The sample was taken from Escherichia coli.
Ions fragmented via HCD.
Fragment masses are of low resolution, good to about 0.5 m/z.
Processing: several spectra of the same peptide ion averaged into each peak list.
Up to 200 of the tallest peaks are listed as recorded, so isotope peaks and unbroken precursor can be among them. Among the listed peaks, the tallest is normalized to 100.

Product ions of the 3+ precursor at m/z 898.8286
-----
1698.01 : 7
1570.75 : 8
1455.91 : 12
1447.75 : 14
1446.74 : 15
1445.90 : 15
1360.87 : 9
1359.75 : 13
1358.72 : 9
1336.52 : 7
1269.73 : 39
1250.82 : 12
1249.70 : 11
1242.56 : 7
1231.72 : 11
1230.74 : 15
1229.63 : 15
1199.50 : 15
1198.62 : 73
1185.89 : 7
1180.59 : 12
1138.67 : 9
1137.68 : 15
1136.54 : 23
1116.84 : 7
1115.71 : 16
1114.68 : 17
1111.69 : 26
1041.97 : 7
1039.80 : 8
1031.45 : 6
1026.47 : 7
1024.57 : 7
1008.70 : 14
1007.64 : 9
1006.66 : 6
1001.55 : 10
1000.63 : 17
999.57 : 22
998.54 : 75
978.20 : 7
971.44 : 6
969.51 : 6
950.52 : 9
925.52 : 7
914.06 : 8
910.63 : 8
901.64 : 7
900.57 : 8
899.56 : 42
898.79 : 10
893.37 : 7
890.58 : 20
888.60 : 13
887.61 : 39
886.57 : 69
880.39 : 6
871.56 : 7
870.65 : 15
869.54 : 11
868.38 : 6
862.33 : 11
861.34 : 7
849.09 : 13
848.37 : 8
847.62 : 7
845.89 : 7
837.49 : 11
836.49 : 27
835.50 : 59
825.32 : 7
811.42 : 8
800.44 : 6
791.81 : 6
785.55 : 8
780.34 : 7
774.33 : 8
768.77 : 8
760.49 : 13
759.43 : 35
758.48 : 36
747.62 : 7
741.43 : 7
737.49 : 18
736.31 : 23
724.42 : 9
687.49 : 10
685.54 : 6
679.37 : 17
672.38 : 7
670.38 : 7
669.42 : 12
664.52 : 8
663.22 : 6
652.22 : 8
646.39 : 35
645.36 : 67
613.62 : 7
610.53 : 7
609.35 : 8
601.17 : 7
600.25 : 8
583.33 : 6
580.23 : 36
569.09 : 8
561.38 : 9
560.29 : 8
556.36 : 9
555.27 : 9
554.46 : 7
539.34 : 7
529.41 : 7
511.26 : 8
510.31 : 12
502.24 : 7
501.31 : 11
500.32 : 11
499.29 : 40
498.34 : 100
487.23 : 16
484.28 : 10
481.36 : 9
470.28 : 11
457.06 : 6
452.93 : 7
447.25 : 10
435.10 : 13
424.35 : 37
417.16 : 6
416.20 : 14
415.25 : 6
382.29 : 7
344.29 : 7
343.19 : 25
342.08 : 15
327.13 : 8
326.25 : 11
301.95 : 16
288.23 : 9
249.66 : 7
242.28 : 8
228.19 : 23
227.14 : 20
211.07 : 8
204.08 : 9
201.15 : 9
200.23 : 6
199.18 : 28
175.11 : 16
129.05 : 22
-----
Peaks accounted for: 175.11 [y1] | 199.18 [a2] | 201.15 [y3²⁺] | 227.14 [b2] | 249.66 [y4²⁺] | 288.23 [y2] | 326.25 [b3] | 498.34 [y4] | 499.29 [y4 M+1] | 645.36 [y5] | 646.39 [y5 M+1] | 724.42 [b14-H2O²⁺] | 736.31 [b7] | 741.43 [y6-NH3] | 758.48 [y6] | 835.50 [b8] | 836.49 [b8 M+1] | 848.37 [b16²⁺] | 869.54 [y7-NH3] | 886.57 [y7] | 887.61 [y7 M+1] | 950.52 [b9] | 999.57 [y8] | 1000.63 [y8 M+1] | 1007.64 [b10] | 1114.68 [y9] | 1136.54 [b11] | 1137.68 [b11 M+1] | 1229.63 [y10] | 1230.74 [y10 M+1] | 1249.70 [b12] | 1358.72 [y11]
Match: LIVKPNAVN(+0.98)GELSEDDIQLFPLLR (fair, 80%) or LIVKPN(+0.98)AVNGELSEDDIQLFPLLR (speculative, 20%)
The site of the modification is ambiguous.
Source protein: Glutaredoxin 2 (grxB, P0AC59)